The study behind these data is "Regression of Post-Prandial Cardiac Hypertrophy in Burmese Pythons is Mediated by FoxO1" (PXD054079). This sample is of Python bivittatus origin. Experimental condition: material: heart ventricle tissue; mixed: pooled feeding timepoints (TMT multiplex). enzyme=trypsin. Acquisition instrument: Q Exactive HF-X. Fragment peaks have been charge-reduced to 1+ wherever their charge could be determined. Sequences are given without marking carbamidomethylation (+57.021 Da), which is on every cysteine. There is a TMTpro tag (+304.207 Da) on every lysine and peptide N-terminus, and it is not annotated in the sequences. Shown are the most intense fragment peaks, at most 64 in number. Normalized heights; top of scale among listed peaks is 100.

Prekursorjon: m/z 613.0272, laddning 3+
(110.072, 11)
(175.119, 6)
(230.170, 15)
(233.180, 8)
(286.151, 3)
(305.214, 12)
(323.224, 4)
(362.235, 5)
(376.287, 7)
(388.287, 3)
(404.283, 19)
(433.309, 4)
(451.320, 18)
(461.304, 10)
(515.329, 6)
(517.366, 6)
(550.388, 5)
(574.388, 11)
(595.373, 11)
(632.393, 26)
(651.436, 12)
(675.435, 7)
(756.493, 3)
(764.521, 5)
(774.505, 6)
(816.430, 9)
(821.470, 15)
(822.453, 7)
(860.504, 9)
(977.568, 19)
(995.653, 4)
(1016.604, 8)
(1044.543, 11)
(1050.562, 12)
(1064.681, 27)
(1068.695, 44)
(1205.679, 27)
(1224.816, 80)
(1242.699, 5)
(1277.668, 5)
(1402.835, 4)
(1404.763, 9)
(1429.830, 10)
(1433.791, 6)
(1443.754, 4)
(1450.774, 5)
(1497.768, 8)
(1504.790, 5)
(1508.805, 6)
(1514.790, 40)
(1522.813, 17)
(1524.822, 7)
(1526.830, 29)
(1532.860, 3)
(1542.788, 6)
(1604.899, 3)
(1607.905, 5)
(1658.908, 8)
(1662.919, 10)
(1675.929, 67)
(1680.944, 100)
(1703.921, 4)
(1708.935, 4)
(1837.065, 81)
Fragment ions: 305.214: cleaved tag, 376.287: a1+, 404.283: b1+, 433.309: y1-H2O+, 451.320: y1+, 517.366: b2+, 595.373: y3+, 632.393: b3+, 821.470: y5+, 860.504: b5+, 977.568: y6+, 1016.604: b6+, 1205.679: y8+, 1242.699: b8+, 1433.791: y10+, 1837.065: prec+
Ranking:
#1 VIDIDRPEGSK, probability 0.99
Elemental formula: C68[13C]14H139N17[15N]4O25 | Calculated monoisotopic mass: 1836.0602 Da | Precursor mass error: -0.2 ppm | Share of listed intensity explained: 29% | From protein: Cadherin-13 (LOC103052983, A0A9F2QY75) | Protein positions: 116-126 | Taxon: Python bivittatus | Stretches of unproven order: I4-D5, P7-E8, G9-S10